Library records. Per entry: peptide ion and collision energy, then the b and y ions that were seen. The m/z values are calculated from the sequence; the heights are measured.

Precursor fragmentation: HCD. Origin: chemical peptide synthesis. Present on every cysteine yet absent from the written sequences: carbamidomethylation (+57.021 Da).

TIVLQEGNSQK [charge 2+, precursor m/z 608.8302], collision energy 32
147.113 8 y_1
215.139 100 b_2
275.171 3 y_2
314.207 32 b_3
362.203 8 y_3
395.688 3 y_7²⁺
427.292 3 b_4
452.230 3 y_8²⁺
476.246 4 y_4
533.268 23 y_5
662.310 31 y_6
790.369 32 y_7
903.453 52 y_8
1002.521 59 y_9
1115.605 1 y_10

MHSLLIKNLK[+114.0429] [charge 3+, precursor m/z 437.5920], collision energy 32
261.156 17 y_1
269.107 100 b_2
356.139 24 b_3
374.240 17 y_2
469.223 25 b_4
525.810 9 b_9²⁺
582.307 47 b_5
590.364 8 y_9²⁺
616.378 9 y_4
695.391 17 b_6
729.462 5 y_5
823.486 4 b_7
937.529 3 b_8

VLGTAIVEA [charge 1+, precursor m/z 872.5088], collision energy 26
213.160 8 b_2
219.098 5 y_2
270.181 3 b_3
318.166 7 y_3
371.229 9 b_4
431.250 5 y_4
442.266 100 b_5
502.287 4 y_5
555.350 93 b_6
603.335 2 y_6
654.419 37 b_7
660.356 4 y_7
773.440 1 y_8
783.461 13 b_8

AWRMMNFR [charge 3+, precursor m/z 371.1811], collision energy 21
175.119 3 y_1
207.616 2 b_3²⁺
258.124 4 b_2
273.136 1 b_4²⁺
322.187 7 y_2
414.225 5 b_3
427.710 54 y_6²⁺
436.230 18 y_3
520.750 100 y_7²⁺
545.265 5 b_4
567.271 6 y_4
676.306 2 b_5
698.311 2 y_5

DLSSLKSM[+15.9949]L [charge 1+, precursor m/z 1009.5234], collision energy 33
229.118 82 b_2
279.137 7 y_2
316.150 31 b_3
366.169 12 y_3
403.182 51 b_4
494.264 100 y_4
516.266 27 b_5
607.348 27 y_5
644.361 9 b_6
694.380 16 y_6
731.393 67 b_7
781.412 15 y_7
878.429 13 b_8
894.496 9 y_8

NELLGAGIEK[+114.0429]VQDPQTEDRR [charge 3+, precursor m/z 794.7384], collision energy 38
166.114 3 y_2²⁺
175.119 29 y_1
244.093 100 b_2
331.220 45 y_2
357.177 62 b_3
446.247 4 y_3
451.228 39 y_7²⁺
572.771 2 y_9²⁺
622.305 4 y_10²⁺
743.374 10 y_11²⁺
807.895 8 y_12²⁺
864.437 4 y_13²⁺
892.948 11 y_14²⁺
897.468 2 b_9
901.449 72 y_7
928.466 8 y_15²⁺
956.977 35 y_16²⁺
1013.519 22 y_17²⁺
1070.061 7 y_18²⁺

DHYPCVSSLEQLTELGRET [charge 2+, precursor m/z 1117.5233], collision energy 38
253.093 100 b_2
416.156 38 b_3
462.231 4 y_4
513.209 1 b_4
575.315 6 y_5
704.357 3 y_6
805.405 5 y_7
918.489 3 y_8
1046.548 4 y_9
1175.590 4 y_10
1288.674 2 y_11
1375.706 2 y_12
1462.738 5 y_13

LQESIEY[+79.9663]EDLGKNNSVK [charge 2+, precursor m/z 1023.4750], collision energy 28
147.113 10 y_1
242.150 88 b_2
333.213 14 y_3
371.193 50 b_3
447.256 12 y_4
458.225 49 b_4
561.299 50 y_5
571.309 15 b_5
689.394 17 y_6
746.416 93 y_7
794.866 13 y_13²⁺
838.382 54 y_14²⁺
859.500 98 y_8
902.904 95 y_15²⁺
943.381 13 b_7
974.527 77 y_9
1103.569 59 y_10
1187.450 51 b_9
1300.534 12 b_10
1346.599 71 y_11
1475.641 100 y_12
1588.725 21 y_13
1804.800 13 y_15

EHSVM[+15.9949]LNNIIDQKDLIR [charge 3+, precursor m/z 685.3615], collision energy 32
175.119 35 y_1
267.109 62 b_2
288.203 8 y_2
322.708 3 y_5²⁺
354.141 12 b_3
386.737 9 y_6²⁺
401.287 29 y_3
414.189 5 b_7²⁺
444.251 14 y_7²⁺
453.209 8 b_4
471.211 15 b_8²⁺
500.793 17 y_8²⁺
516.314 29 y_4
527.753 8 b_9²⁺
557.335 3 y_9²⁺
584.295 2 b_10²⁺
600.245 11 b_5
614.356 6 y_10²⁺
644.409 22 y_5
671.378 11 y_11²⁺
713.329 9 b_6
727.920 11 y_12²⁺
772.468 43 y_6
801.438 17 y_13²⁺
827.372 11 b_7
850.972 8 y_14²⁺
887.495 100 y_7
894.488 25 y_15²⁺
940.483 2 b_16²⁺
941.415 28 b_8
1000.579 92 y_8
1054.499 9 b_9
1113.663 11 y_9
1167.583 2 b_10
1227.706 11 y_10
1341.749 8 y_11
1454.833 3 y_12

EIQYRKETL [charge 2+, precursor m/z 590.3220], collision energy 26
233.150 33 y_2
469.259 100 y_7²⁺
474.251 67 b_7²⁺
524.775 100 b_8²⁺
525.801 100 y_8²⁺
809.452 67 y_6
937.510 100 y_7

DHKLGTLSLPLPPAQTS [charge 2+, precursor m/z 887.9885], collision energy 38
106.050 4 y_1
207.098 3 y_2
253.093 23 b_2
335.156 4 y_3
381.188 10 b_3
483.274 1 b_9²⁺
494.272 11 b_4
503.246 15 y_5
531.801 1 b_10²⁺
551.294 3 b_5
600.299 100 y_6
652.341 4 b_6
765.425 5 b_7
810.436 1 y_8
852.457 6 b_8
965.541 7 b_9
1062.594 3 b_10
1175.678 5 b_11

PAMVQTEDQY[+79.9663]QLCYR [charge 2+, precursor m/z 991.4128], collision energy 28
169.097 65 b_2
175.119 17 y_1
300.138 100 b_3
338.182 18 y_2
399.206 63 b_4
498.213 49 y_3
527.265 30 b_5
611.297 23 y_4
628.312 6 b_6
739.356 34 y_5
757.355 7 b_7
841.848 14 y_12²⁺
872.382 6 b_8
982.385 98 y_6
1110.444 27 y_7
1225.471 70 y_8
1354.513 36 y_9
1455.561 99 y_10
1583.620 7 y_11
1682.688 25 y_12
1813.729 5 y_13

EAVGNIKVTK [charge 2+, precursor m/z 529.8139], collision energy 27
147.113 30 y_1
201.087 43 b_2
248.160 24 y_2
300.155 11 b_3
347.229 11 y_3
380.240 15 y_7²⁺
429.774 61 y_8²⁺
465.293 21 y_9²⁺
475.324 13 y_4
588.408 8 y_5
702.451 11 y_6
759.472 100 y_7
858.541 46 y_8
912.515 14 b_9